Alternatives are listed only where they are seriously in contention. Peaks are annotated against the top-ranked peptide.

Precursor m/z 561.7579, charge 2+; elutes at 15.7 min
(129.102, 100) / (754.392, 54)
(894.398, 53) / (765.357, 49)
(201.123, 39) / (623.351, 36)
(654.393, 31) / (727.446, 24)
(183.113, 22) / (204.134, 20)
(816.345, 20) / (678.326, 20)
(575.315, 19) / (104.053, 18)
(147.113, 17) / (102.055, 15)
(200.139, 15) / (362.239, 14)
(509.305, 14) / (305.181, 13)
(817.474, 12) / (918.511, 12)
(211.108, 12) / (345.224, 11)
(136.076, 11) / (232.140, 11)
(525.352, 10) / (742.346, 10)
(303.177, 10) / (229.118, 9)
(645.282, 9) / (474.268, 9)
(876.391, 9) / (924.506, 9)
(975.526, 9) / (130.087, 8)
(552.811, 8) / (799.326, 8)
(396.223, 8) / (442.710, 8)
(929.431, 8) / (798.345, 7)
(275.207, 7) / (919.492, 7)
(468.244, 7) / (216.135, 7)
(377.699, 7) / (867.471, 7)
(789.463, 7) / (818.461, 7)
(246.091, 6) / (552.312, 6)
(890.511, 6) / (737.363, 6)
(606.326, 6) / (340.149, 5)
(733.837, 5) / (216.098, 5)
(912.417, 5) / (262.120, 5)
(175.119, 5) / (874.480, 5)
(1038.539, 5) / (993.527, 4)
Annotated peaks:
- 175.119: y1 +R
- 232.140: y2 +G
- 345.224: y3 +L
- 474.268: y4 +E
- 575.315: y5 +T
- 678.326: y6 +C
- 765.357: y7 +S
- 894.398: y8 +E
- 229.118: b2 +EV
- 876.391: y8-H2O
- 211.108: b2-H2O
- 340.149: b3-H2O
- 102.055: a1
- 201.123: a2
Suggested sequence: EVESCTELGR
How sure: confident
Other candidates: none
PTMs: none | Calculated mass: 1121.5023 Da | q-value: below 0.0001 | Precursor neutral mass: 1121.501 Da
Probable co-eluting peptide: RLAAIEYTGK (2+, m/z 561.32): y1 147.113, y2 204.134, y3 305.181, y4 468.244, b5 525.352, b6 654.393, b8 918.511, b9 975.526

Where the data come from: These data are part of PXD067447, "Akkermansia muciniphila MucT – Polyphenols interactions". The origin of the sample is Akkermansia muciniphila ATCC BAA-835. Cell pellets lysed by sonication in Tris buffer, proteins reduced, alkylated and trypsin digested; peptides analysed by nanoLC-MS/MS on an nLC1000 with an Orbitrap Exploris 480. Recorded for this sample: strain: MucT (ATCC BAA-835); material: cells; medium: basal medium; treatment: vehicle control; time: 21 h. Protease for the digest: trypsin. Acquired on Orbitrap Exploris 480 with HCD.